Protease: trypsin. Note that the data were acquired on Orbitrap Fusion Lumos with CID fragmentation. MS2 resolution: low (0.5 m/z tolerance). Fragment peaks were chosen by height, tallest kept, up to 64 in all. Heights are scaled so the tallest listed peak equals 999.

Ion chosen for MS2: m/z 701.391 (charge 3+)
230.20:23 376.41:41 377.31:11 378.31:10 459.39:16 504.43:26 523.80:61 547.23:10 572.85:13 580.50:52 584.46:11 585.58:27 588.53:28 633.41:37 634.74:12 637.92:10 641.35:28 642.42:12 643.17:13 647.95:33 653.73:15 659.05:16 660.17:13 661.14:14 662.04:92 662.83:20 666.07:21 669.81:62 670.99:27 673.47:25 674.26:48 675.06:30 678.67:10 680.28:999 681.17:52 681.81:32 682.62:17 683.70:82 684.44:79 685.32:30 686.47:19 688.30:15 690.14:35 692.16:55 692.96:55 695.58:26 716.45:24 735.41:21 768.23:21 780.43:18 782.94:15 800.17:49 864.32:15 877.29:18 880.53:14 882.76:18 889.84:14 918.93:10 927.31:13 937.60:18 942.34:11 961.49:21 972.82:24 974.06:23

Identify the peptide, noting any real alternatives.
(tmt)-K(tmt)MAQELYM(ox)EQK(tmt)
Chance of being right: 99%
Runners-up: none

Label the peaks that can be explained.
376.41 -> y1; 377.31 -> y1 M+1; 504.43 -> y2; 523.80 -> b5^2; 580.50 -> b6^2; 633.41 -> y3; 662.04 -> b7^2; 683.70 -> y9-H2O^2; 735.41 -> b8^2; 800.17 -> b9^2

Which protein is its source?
Eukaryotic translation initiation factor 3 subunit B (EIF3B, P55884), residues 762 to 772.